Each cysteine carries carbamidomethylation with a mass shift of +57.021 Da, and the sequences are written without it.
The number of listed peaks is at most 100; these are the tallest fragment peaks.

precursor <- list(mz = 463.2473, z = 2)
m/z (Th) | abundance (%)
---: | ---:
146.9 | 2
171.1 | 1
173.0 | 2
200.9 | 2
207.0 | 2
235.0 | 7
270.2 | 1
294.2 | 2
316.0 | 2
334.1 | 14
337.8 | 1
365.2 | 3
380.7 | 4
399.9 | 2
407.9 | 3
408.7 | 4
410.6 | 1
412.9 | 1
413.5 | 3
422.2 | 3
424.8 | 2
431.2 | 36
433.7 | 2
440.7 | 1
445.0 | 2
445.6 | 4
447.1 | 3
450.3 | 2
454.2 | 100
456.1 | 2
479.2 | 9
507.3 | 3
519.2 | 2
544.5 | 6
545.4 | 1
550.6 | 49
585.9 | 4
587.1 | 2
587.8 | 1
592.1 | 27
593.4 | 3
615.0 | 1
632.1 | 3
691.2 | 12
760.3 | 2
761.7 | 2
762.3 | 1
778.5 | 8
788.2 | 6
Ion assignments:
207.0	a2
235.0	b2
294.2	y2
316.0	b3-H2O
334.1	b3
365.2	y3
447.1	b4
454.2	parent-H2O++
479.2	y4
592.1	y5
632.1	b6
691.2	y6
760.3	y7-H2O
778.5	y7
Candidate: M[Oxidation]SVLNAFK
ID confidence: 0.99
Theoretical neutral mass: 924.4739 Da | Precursor error: +6.6 ppm | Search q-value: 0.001 | Residues the ladder does not order: F7-K8

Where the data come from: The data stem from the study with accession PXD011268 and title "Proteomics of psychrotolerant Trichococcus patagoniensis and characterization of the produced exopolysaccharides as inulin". Biological source: Trichococcus patagoniensis. Recorded for this sample: strain: DSM 18806T; material: cells; treatment: growth at 0 °C; extract: French press lysate, in-gel tryptic digest; fraction: gel slice b. Cleaved with trypsin. Instrument: LTQ Orbitrap (fragmentation by CID). Expect fragment mass errors of up to 0.5 m/z.